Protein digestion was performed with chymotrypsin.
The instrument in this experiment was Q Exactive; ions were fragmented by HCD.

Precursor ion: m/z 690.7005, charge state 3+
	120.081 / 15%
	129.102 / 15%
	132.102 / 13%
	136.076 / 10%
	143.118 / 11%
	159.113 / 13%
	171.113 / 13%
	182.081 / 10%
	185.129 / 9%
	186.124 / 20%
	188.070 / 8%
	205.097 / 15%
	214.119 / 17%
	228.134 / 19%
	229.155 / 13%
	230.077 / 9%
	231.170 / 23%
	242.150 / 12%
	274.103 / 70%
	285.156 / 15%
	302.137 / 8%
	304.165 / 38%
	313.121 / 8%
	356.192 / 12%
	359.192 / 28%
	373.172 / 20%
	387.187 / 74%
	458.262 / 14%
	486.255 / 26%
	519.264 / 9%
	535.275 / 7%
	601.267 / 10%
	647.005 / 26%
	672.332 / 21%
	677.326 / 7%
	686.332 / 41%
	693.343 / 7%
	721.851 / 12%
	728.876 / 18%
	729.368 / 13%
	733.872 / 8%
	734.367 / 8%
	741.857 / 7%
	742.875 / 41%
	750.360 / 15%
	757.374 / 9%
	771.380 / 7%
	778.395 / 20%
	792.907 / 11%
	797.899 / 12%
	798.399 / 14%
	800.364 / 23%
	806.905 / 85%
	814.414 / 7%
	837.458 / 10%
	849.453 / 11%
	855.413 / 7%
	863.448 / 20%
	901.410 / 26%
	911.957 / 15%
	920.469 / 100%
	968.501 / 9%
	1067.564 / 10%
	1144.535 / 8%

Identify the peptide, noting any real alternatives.
NDSQRQATKDAGVIAGLNVL 99%

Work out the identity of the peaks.
132.10  y1+
231.17  y2+
230.08  b2+
601.27  b5+
800.36  b7+
901.41  b8+
1144.54  b10+
686.33  b13++
742.88  b14++
778.40  b15++
806.91  b16++
863.45  b17++
920.47  b18++
677.33  b13-H2O++
733.87  b14-H2O++
734.37  b14-NH3++
797.90  b16-H2O++
798.40  b16-NH3++
911.96  b18-NH3++
228.13  AGV internal
242.15  IAG internal
285.16  GLN internal
356.19  AGLN internal

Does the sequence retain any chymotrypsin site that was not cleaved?
Yes; the enzyme missed 1, after L17.

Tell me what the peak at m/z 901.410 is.
The m/z 901.410 peak is b8+, meaning the first 8 residues (NDSQRQAT), charge 1+.